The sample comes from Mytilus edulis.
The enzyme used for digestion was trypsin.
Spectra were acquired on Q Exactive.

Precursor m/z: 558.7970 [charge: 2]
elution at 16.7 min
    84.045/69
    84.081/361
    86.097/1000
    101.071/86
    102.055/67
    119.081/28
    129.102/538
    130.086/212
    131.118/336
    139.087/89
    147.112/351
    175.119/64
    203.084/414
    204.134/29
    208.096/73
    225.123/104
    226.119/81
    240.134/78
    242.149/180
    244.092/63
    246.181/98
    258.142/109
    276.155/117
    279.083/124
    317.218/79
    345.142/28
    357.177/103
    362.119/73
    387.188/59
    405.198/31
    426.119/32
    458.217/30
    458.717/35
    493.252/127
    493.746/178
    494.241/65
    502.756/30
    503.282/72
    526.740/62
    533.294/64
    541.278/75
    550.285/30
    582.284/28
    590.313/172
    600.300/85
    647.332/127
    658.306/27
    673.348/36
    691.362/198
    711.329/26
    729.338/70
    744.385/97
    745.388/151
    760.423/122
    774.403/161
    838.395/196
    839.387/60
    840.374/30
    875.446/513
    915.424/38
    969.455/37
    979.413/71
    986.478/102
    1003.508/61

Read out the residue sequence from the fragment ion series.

Neutral precursor mass: 1115.579 Da, from m/z 558.7970 at charge 2+.

Stepping through the y ions from the C-terminus, beginning from water plus a proton (19.018):
y1 147.112: +128.094 = K
y2 276.155: +129.043 = E
y3 405.198: +129.043 = E
y4 533.294: +128.096 = K
y5 647.332: +114.038 = N
y6 760.423: +113.091 = L/I
y7 875.446: +115.023 = D
y8 1003.508: +128.062 = Q
How far from the last y ion to MH+? 113.08 = L/I

b-ion series, N-terminus onward, starting at 1.007 (a proton):
b2 242.149: +241.142 = possibly L/I + Q
b3 357.177: +115.028 = D

Peptide matched to the spectrum: LQDLNKEEK, computed mass 1115.582 Da. These steps cannot tell L from I.

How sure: 0.99
Matched peaks:
  86.097 imm L/I
  129.102 y1-H2O+
  875.446 y7+
  84.081 imm K-NH3
  147.112 y1+
  130.086 y1-NH3+
  242.149 b2+
  493.746 y8-NH3++
  493.252 y8-H2O++
  647.332 y5+
  760.423 y6+
  276.155 y2+
  258.142 y2-H2O+
  225.123 b2-NH3+
  357.177 b3+
  986.478 y8-NH3+
  101.071 imm Q
  84.045 imm E-H2O
  102.055 imm E
  533.294 y4+
  244.092 int(QD)
  1003.508 y8+
  387.188 y3-H2O+
  405.198 y3+
  550.285 parent-NH3++